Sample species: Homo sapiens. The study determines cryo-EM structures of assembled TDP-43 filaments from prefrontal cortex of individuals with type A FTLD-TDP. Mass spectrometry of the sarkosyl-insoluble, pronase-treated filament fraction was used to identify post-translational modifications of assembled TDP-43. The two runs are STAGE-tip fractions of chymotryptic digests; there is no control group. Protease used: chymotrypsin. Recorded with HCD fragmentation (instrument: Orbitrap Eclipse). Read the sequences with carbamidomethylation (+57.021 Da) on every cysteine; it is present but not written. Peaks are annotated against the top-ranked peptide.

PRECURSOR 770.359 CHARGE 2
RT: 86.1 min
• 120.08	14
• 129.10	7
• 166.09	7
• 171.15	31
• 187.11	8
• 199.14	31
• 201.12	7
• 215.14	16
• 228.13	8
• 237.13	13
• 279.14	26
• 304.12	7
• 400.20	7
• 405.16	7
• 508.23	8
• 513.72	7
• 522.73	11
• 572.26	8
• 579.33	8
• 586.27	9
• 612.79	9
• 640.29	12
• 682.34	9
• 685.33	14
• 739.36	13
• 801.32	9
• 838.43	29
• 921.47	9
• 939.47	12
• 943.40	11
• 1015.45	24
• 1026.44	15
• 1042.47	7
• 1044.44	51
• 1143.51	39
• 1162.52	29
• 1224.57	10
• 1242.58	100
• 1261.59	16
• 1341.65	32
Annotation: [(279.14, "y2"), (237.13, "b2"), (400.20, "b3"), (586.27, "b5"), (685.33, "b6"), (1015.45, "b9"), (508.23, "b9^2"), (1162.52, "b10"), (1261.59, "b11"), (215.14, "y2-CH4SO"), (120.08, "immonium F")]
Best match: VHYGEVTNDFVM[Oxidation]L (99%)
Mods: oxidation on M12 | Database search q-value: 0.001 | Taxon: Homo sapiens